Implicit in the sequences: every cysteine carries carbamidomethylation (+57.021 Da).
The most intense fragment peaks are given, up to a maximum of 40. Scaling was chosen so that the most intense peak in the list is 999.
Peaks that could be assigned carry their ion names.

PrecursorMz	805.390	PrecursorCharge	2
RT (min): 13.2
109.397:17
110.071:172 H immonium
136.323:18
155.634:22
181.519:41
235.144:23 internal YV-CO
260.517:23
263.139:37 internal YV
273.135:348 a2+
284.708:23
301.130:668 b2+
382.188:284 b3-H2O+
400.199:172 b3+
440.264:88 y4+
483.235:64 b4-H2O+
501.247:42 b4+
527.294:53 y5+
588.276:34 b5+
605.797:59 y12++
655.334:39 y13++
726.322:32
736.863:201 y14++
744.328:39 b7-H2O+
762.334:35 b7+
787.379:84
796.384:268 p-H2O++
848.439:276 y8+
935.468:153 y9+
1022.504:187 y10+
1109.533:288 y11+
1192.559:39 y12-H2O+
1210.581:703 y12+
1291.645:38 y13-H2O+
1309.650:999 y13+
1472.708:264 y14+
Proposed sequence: HYVTSSSPSHSPAPR (99%)
Modifications: none | Chemical formula: C69H104N22O23 | Precursor neutral mass: 1608.765 Da | Order taken from the database: P8-H10, P12-R15

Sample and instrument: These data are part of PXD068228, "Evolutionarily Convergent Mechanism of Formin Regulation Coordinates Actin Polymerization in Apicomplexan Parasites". Biological source: Toxoplasma gondii ME49. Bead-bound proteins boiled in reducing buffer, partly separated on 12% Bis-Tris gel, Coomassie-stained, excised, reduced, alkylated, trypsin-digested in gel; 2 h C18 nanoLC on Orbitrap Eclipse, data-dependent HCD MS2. Sample conditions: strain: ME49; extract: in-gel tryptic digest. The proteins had been digested by trypsin. Instrument: Orbitrap Eclipse.